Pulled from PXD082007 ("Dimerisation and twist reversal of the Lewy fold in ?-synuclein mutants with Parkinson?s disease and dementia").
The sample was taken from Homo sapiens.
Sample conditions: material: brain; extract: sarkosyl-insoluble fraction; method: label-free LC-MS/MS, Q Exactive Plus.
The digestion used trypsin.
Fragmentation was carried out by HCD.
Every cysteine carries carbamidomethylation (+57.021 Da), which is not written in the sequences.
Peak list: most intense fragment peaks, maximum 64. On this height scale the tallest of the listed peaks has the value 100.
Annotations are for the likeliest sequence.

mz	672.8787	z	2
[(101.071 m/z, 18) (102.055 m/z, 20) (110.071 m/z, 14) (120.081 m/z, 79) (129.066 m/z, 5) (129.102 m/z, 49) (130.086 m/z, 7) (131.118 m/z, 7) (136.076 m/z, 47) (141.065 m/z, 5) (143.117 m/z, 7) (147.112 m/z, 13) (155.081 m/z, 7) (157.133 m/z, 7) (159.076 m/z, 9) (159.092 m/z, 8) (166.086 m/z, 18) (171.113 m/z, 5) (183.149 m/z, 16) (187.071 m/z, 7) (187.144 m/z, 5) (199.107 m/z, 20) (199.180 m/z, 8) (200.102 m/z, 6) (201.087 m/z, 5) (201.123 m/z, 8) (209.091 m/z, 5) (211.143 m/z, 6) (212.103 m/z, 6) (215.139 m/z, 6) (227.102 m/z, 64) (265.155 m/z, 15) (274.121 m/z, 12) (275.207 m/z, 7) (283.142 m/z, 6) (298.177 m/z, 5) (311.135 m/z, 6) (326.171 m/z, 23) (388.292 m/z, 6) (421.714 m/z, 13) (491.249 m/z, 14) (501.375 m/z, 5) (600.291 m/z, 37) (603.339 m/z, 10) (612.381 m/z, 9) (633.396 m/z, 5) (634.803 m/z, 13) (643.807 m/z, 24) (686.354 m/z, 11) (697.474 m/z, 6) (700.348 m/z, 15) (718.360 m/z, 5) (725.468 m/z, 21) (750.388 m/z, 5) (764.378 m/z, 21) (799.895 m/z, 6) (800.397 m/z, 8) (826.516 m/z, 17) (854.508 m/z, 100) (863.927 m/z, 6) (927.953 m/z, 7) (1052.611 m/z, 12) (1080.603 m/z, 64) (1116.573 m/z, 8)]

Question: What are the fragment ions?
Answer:
854.508: b8
120.081: immonium F
1080.603: b10
326.171: internal PEV
725.468: b7
102.055: immonium E
166.086: y1
826.516: a8
265.155: y2
491.249: y4
1052.611: a10
612.381: b6
215.139: b2
697.474: a7
187.144: a2

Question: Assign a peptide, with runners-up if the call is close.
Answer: TLRAGLLEPEVF
Chance of being right: 0.99

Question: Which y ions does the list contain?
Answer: y1, y2 and y4.